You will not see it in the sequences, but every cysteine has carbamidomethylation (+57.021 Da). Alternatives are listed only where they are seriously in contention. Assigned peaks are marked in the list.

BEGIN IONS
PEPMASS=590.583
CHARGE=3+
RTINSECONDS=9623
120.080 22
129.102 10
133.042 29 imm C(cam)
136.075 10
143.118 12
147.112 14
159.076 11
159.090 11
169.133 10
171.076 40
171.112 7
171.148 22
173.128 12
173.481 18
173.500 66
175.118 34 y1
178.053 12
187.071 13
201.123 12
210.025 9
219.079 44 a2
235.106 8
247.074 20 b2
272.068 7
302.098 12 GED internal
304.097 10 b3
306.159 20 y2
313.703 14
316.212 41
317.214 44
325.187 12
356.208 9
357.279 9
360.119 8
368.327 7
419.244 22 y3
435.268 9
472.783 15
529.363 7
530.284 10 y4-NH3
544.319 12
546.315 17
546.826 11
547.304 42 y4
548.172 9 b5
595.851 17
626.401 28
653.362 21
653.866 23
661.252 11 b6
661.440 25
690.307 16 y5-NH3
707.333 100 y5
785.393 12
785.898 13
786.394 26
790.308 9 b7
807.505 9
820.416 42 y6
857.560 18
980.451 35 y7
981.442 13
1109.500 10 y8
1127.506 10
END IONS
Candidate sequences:
1. DMGEDLECLCQIMR: 99%
Molecular formula: C69H116N20O26S4
Calculated mass: 1768.7252 Da
Explained intensity: 39%
Bonds covered: 11 of 13
Species: Mus musculus
Neutral mass: 1768.727 Da
Residues the ladder does not order: D1-M2, E4-D5

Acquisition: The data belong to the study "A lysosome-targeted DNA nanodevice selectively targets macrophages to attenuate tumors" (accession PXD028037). Species: Mus musculus. Protease: trypsin. Mass spectrometer Orbitrap Fusion Lumos, fragmentation HCD.